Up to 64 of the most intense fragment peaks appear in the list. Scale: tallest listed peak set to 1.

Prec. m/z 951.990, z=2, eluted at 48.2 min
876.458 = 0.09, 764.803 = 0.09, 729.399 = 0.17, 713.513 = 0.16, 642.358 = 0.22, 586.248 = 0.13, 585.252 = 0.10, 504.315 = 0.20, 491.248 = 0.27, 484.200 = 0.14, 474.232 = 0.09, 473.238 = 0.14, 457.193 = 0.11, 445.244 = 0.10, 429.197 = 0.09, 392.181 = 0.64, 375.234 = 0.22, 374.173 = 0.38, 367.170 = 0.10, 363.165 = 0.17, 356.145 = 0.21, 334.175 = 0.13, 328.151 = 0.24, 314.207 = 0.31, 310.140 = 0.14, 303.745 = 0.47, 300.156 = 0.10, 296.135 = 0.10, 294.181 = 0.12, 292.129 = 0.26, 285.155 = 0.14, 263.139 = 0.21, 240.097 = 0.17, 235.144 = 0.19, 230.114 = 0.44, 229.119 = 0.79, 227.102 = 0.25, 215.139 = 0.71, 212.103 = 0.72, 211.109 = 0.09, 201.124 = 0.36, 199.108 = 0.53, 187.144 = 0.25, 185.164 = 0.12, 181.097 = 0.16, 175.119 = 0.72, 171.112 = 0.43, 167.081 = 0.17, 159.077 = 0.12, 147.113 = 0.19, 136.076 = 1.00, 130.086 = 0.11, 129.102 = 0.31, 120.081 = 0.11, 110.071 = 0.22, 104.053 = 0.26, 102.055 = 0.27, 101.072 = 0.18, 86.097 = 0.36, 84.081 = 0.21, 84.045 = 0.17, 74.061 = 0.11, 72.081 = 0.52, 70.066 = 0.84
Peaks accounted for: 70.066 [imm(P)], 72.081 [imm(V)], 84.045 [imm(E-H2O)], 86.097 [imm(L/I)], 102.055 [a1], 110.071 [imm(H)], 120.081 [imm(F)], 136.076 [imm(Y)], 159.077 [AS internal], 171.112 [VA internal], 175.119 [y1], 201.124 [a2], 211.109 [b2-H2O], 212.103 [AAS-H2O internal], 229.119 [b2], 230.114 [AAS internal], 235.144 [VY-CO internal], 263.139 [VY internal], 292.129 [FSG internal], 296.135 [ASH internal], 334.175 [YVA internal], 367.170 [AASH internal], 374.173 [b3-H2O], 392.181 [b3], 473.238 [b4-H2O], 491.248 [b4], 642.358 [y6], 876.458 [y8]
Sequence: EVYVAASHAVFSGPALER
Chance of being right: 90%
Lower-ranked matches: none
PTMs: none | Calculated monoisotopic mass: 1901.9636 Da | Cleavages seen: 6 of 17 | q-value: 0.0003 | From protein: Ribose-phosphate pyrophosphokinase (prsA, A0A3F3HGJ3) | Location: 248-265 | Precursor neutral mass: 1901.965 Da | Stretches of unproven order: E1-V2, A5-V10, F11-S12, G13-E17

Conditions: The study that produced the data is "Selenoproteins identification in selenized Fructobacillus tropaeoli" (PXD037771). The sample is from Fructobacillus tropaeoli. The study examines how the lactic acid bacterium Fructobacillus tropaeoli CRL 2034 makes selenoproteins. Cells were grown with 0 or 5 ppm selenium, and their cell-free extracts were separated by size-exclusion chromatography with selenium detection by ICP-MS. The main selenium peak was then digested and analysed by shotgun proteomics. Sample conditions: strain: CRL 2034; material: cell-free extract; medium: MRSf; time: 24 h growth; extract: size-exclusion chromatography selenium peak fraction, trypsin digest. Proteins were proteolysed with trypsin. These are HCD spectra acquired on Q Exactive HF.